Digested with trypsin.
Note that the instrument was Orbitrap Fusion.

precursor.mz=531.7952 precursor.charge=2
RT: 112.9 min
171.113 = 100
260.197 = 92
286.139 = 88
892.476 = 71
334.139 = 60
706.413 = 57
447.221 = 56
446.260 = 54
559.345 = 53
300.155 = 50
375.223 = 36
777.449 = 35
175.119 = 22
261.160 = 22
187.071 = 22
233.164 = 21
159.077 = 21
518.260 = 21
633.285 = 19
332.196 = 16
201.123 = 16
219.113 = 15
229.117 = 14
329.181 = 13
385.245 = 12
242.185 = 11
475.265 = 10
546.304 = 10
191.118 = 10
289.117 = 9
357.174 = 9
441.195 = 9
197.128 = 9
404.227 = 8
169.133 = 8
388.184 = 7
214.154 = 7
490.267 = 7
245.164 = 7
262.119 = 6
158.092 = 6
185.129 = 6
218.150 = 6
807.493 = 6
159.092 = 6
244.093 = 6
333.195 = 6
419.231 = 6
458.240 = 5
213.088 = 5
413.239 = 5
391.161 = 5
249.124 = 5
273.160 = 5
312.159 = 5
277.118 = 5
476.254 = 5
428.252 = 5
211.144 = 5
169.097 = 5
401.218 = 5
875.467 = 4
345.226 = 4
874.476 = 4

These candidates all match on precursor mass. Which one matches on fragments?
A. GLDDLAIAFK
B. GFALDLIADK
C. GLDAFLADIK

Candidate C.

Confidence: 0.99
Annotation: 159.077 internal-DA-CO; 171.113 b2; 185.129 internal-LA; 187.071 internal-DA; 191.118 internal-AF-CO; 201.123 internal-LD-CO; 219.113 internal-AF; 229.117 internal-LD; 233.164 internal-FL-CO; 242.185 y2-H2O; 260.197 y2; 261.160 internal-FL; 286.139 b3; 300.155 internal-LDA; 329.181 a4; 332.196 internal-AFL; 334.139 internal-DAF; 357.174 b4; 375.223 y3; 413.239 internal-LADI; 428.252 y4-H2O; 446.260 y4; 447.221 internal-LDAF; 559.345 y5; 706.413 y6; 777.449 y7; 892.476 y8